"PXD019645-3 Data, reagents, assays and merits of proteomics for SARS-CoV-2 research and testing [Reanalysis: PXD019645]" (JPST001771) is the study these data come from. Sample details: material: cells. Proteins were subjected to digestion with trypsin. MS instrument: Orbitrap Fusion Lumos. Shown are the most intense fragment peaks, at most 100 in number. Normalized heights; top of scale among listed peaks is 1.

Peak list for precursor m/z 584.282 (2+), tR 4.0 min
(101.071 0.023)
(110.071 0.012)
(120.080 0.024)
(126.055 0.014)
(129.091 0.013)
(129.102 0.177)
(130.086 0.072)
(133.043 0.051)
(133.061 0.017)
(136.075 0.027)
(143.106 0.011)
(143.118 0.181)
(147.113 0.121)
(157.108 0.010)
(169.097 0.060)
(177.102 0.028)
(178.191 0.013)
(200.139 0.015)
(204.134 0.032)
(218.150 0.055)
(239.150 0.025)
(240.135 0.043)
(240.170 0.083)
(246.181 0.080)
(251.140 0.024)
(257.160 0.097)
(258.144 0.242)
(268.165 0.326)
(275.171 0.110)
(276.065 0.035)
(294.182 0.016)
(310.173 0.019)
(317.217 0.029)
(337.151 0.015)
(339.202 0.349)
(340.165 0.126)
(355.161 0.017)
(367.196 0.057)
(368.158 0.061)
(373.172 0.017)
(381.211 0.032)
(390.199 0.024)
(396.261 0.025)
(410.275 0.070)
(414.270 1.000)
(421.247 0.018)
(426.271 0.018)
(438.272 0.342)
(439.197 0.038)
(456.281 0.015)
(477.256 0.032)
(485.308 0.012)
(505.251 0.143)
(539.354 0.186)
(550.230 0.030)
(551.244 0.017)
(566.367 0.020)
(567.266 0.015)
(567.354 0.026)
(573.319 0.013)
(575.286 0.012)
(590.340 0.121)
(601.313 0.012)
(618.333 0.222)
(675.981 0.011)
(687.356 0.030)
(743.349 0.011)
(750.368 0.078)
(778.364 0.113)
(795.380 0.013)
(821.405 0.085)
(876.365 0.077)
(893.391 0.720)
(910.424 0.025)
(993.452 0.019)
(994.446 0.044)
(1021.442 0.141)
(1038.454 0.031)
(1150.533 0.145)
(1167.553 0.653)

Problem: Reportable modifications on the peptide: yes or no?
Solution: Yep: carbamidomethylation on C7.

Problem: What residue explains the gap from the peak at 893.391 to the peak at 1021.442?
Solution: The peaks are 128.051 apart, matching glutamine (Q) with residue mass 128.059.

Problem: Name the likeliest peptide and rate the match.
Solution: RGGSFLC(+57.02)DQK
Estimated confidence: 99%

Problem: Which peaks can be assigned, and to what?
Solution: Imm-Q at 101.071, Imm-F at 120.080, y(1)-H2O at 129.102, y(1)-NH3 at 130.086, Imm-C(cam) at 133.043, y(1) at 147.113, y(2)-H2O at 257.160, y(2)-NH3 at 258.144, y(2) at 275.171, y(3)-NH3 at 373.172, y(3) at 390.199, a(5) at 477.256, b(5) at 505.251, y(4) at 550.230, a(6) at 590.340, b(6)-NH3 at 601.313, b(6) at 618.333, a(7) at 750.368, b(7) at 778.364, b(8)-NH3 at 876.365, b(8) at 893.391, y(9)-H2O at 993.452, b(9) at 1021.442, p at 1167.553